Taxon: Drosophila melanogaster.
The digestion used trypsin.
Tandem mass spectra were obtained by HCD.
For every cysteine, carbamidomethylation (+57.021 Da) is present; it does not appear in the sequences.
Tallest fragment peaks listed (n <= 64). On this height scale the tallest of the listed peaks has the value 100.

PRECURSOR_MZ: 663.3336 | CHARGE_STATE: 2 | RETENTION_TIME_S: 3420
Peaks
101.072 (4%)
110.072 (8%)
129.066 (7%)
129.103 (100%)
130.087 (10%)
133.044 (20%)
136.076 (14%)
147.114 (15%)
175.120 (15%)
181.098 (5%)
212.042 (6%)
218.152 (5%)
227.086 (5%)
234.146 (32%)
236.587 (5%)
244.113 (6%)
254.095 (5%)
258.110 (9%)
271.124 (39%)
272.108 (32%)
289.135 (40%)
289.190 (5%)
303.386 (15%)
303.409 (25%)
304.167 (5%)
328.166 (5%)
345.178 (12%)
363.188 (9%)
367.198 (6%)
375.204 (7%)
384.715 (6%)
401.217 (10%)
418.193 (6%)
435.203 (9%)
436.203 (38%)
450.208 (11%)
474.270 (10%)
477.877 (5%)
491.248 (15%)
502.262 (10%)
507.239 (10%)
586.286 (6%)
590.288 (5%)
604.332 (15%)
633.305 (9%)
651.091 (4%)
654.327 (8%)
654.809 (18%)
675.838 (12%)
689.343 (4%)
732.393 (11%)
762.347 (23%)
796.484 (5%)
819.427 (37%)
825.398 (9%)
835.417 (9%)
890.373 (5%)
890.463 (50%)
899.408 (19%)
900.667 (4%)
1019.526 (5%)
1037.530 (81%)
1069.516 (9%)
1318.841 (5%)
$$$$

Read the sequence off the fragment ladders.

The neutral mass is 1324.653 Da for the 2+ precursor at m/z 663.3336.

y ions, from the C-terminus, starting at water plus a proton (19.018):
y1 147.114: +128.096 = K
y2 234.146: +87.032 = S
y3 363.188: +129.042 = E
y4 491.248: +128.060 = Q
y5 604.332: +113.084 = L/I
y6 732.393: +128.061 = Q
y7 819.427: +87.034 = S
y8 890.463: +71.036 = A
y9 1037.530: +147.067 = F
From: last y ion; to: whole peptide (MH+); difference: 288.13 = a gap consistent with C(+57.02) + K

b-ion ladder, read starting at the N-terminus, from a single proton (1.007):
b2 289.135: +288.128 = a gap consistent with C(+57.02) + K
b3 436.203: +147.068 = F
b4 507.239: +71.036 = A
b ion 835.417: +328.178 = an open gap

Reading, N- to C-terminus: [288.128 Da]FASQLQESK (unresolved stretches are given as masses). Mass does not tell L from I, so L stands for either.

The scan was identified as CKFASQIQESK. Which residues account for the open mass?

288.128 Da is C(+57.02)K, whose residues add up to 288.126.
Calculated mass 1324.645 Da; observed 1324.653 Da.

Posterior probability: 0.99
Peak assignments: 101.072 is imm(Q), 129.103 is y1-18, 130.087 is y1-17, 133.044 is a1, 147.114 is y1, 234.146 is y2, 271.124 is b2-18, 272.108 is b2-17, 289.135 is b2, 345.178 is y3-18, 363.188 is y3, 418.193 is b3-18, 436.203 is b3, 491.248 is y4, 507.239 is b4, 604.332 is y5, 654.327 is p-18^2+, 732.393 is y6, 819.427 is y7, 835.417 is b7, 890.463 is y8, 1019.526 is y9-18, 1037.530 is y9
Another precursor seems to contribute: EQGLHEMTPER (2+, m/z 663.81): 175.120 is y1, 258.110 is b2, 401.217 is y3, 502.262 is y4, 633.305 is y5, 762.347 is y6, 899.408 is y7, 1069.516 is y9